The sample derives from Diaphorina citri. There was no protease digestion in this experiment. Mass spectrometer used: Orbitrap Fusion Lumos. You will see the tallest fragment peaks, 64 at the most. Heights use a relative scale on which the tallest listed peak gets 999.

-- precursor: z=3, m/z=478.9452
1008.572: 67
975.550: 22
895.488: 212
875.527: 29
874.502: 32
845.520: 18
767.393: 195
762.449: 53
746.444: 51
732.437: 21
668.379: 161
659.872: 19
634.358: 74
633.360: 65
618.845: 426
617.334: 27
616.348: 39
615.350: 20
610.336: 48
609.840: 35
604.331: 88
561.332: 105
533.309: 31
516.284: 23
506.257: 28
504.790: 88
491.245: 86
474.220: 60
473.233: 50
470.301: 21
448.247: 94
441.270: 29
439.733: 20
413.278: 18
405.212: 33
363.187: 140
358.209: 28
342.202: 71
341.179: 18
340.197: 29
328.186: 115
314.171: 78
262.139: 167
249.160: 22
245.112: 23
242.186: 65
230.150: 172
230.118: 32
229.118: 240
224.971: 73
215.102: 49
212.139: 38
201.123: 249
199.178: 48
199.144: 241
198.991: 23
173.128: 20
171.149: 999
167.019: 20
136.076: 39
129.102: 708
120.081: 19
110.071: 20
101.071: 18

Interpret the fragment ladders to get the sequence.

In neutral form, the 3+ precursor at m/z 478.9452 has a mass of 1433.814 Da.

Take water plus a proton (19.018) as the start and read the y series from the C-terminus:
y2 262.139: +243.121 = a gap consistent with D + K, or R + S
y3 363.187: +101.048 = T
y4 491.245: +128.058 = Q
y5 604.331: +113.086 = L/I
y6 767.393: +163.062 = Y
y7 895.488: +128.095 = K
y8 1008.572: +113.084 = L/I
From the last y ion to the whole peptide (MH+): 426.25 = a gap (residues unknown)

Beginning at a proton (1.007), read the b ions from the N-terminus:
b2 199.144: +198.137 = maybe V + V
b3 314.171: +115.027 = D

Given the precursor mass, the b ion at 314.171 and the y ion at 1008.572 break bonds that are 113.09 apart: L/I

Reading, N- to C-terminus: {198.137}DLLKYLQT{243.121} (unresolved stretches are given as masses). I and L are not distinguished.

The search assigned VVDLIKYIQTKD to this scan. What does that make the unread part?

Gap 198.137 -> VV (198.137)
Gap 243.121 -> KD (243.122)
Whole peptide: calculated 1433.813 Da, measured 1433.814.

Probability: 0.99
Peaks accounted for:
101.071 → Imm-Q
136.076 → Imm-Y
171.149 → a2
199.144 → b2
201.123 → int. DL-CO
212.139 → int. TK-H2O
215.102 → int. VD
229.118 → int. DL
230.150 → int. TK
242.186 → int. IK
245.112 → y2-NH3
262.139 → y2
314.171 → b3
328.186 → int. VDL
340.197 → int. QTK-H2O
342.202 → int. DLI
358.209 → int. QTK
363.187 → y3
405.212 → int. YIQ
439.733 → y7-NH3 2+
441.270 → int. VDLI
448.247 → y7 2+
473.233 → y4-H2O
474.220 → y4-NH3
491.245 → y4
504.790 → y8 2+
506.257 → int. YIQT
533.309 → int. KYIQ
561.332 → y9 2+
604.331 → y5
609.840 → y10-H2O 2+
610.336 → y10-NH3 2+
618.845 → y10 2+
659.872 → y11-NH3 2+
668.379 → y11 2+
767.393 → y6
895.488 → y7
1008.572 → y8